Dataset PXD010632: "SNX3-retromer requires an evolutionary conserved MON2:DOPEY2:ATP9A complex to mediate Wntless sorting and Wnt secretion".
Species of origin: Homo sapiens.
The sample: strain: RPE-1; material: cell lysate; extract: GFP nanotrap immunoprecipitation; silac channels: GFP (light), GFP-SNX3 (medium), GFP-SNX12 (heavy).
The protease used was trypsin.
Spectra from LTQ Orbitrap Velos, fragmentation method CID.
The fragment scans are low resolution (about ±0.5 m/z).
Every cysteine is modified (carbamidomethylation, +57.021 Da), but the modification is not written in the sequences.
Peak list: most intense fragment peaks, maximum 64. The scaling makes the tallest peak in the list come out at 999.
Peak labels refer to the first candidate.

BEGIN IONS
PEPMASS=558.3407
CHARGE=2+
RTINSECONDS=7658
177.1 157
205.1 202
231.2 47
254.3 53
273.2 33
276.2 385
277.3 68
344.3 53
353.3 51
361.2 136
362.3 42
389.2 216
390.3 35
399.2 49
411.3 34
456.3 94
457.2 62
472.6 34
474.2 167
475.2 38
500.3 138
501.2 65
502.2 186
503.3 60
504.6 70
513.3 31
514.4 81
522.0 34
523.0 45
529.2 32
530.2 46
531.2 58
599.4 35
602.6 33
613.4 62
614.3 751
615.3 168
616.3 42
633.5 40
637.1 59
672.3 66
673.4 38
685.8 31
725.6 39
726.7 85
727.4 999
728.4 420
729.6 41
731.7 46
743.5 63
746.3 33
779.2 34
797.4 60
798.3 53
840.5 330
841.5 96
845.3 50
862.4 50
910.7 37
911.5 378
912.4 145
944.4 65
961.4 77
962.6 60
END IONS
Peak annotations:
- y3 +VVK(+8), 353.3
- y4 +F, 500.3
- y5 +N, 614.3
- y6 +L, 727.4
- y7 +L, 840.5
- y8 +A, 911.5
- y8²⁺, 456.3
- b2 +GF, 205.1
- b3 +A, 276.2
- b4 +L, 389.2
- b5 +L, 502.2
- b8 +NFV, 862.4
- b9 +V, 961.4
- b7-NH3, 746.3
- b8-NH3, 845.3
- b9-NH3, 944.4
- a2, 177.1
- a4, 361.2
- a5, 474.2
- b4 iso1, 390.3
- b5 iso1, 503.3
- y5 iso1, 615.3
- y6 iso1, 728.4
- y7 iso1, 841.5
- y8 iso1, 912.4
- b9 iso1, 962.6
Proposed sequence: GFALLNFVVK(+8) (99%)
Modified residues: a heavy SILAC label on K10
Theoretical neutral mass: 1114.6630 Da
Mass error: +3.4 ppm
Intensity explained: 75%
Backbone bonds with an ion: 8 of 9
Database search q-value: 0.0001
Protein match: Procollagen-lysine,2-oxoglutarate 5-dioxygenase 2 (PLOD2, O00469)
Residues the ladder does not order: G1-F2